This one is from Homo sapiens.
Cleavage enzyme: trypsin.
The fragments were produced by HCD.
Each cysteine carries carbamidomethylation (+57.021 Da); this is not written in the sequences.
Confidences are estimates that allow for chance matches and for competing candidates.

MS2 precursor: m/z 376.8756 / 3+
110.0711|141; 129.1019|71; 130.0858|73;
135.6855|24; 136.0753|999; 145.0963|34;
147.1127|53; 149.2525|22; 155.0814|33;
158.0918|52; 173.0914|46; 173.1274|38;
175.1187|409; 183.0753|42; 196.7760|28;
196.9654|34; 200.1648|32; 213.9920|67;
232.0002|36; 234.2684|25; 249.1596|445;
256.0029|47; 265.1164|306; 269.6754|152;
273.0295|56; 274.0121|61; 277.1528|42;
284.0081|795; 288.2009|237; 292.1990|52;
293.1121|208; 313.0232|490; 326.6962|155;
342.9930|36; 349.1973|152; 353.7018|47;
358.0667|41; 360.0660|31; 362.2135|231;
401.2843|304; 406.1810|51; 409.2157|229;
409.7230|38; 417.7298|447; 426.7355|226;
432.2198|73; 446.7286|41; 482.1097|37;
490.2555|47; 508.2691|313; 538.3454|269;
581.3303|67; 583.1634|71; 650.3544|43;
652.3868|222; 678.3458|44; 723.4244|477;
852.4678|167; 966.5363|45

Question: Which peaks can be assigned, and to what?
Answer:
- immonium H, 110.0711
- immonium Y, 136.0753
- y1-NH3, 158.0918
- y1, 175.1187
- a2, 249.1596
- YE-CO internal, 265.1164
- y4^2+, 269.6754
- b2, 277.1528
- y2, 288.2009
- YE internal, 293.1121
- y5^2+, 326.6962
- y6-NH3^2+, 353.7018
- y6^2+, 362.2135
- y3, 401.2843
- y7-H2O^2+, 417.7298
- y7^2+, 426.7355
- y8^2+, 508.2691
- y4, 538.3454
- y5, 652.3868
- y6, 723.4244
- y7, 852.4678

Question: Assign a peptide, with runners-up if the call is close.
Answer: LYEANHLIR, probability 0.99

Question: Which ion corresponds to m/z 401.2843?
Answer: mz=401.2843; ion=y3; description=the last 3 residues (LIR), charge 1+

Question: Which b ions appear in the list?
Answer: b2.

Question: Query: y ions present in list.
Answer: y1, y2, y3, y4, y5, y6, y7 and y8.